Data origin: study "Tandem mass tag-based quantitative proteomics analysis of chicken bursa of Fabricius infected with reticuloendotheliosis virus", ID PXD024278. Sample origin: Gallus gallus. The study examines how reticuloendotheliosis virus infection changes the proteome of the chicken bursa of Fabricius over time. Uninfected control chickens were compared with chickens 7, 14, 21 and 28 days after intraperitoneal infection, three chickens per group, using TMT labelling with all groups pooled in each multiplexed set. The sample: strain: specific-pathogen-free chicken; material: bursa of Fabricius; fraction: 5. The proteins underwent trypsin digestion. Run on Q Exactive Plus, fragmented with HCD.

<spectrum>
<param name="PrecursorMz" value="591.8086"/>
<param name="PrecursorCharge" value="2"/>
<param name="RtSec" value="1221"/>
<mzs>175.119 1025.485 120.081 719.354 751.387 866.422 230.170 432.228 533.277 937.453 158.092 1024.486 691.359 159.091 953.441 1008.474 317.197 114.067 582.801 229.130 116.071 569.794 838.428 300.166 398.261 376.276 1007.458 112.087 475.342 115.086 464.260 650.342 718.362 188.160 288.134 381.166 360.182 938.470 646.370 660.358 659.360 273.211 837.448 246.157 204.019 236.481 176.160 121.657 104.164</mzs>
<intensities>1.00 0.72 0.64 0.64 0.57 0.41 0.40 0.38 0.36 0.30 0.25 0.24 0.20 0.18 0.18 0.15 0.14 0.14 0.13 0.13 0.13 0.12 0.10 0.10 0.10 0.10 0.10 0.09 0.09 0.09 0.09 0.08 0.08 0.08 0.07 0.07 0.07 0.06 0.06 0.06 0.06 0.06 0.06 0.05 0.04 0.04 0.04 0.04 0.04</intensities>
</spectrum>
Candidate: (tmt)-SDTWFAAR (0.99)
Elemental formula: C51[13C]4H80N13[15N]O15
Theoretical neutral mass: 1181.6032 Da
Error: -0.5 ppm
Intensity explained: 68%
Backbone bonds with an ion: 7 of 7
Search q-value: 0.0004
Organism: Gallus gallus
What each peak is:
* 175.119 = y1
* 120.081 = imm. F
* 719.354 = b4
* 751.387 = y6
* 866.422 = b5
* 230.170 = cleaved tag
* 432.228 = b2
* 533.277 = b3
* 937.453 = b6
* 158.092 = y1-NH3
* 691.359 = a4
* 159.091 = imm. W
* 317.197 = b1
* 582.801 = precursor-H2O++
* 229.130 = y2-NH3
* 838.428 = a5
* 300.166 = y3-NH3
* 112.087 = imm. R-NH3
* 464.260 = y4
* 650.342 = y5
* 288.134 = internal-TW
* 246.157 = y2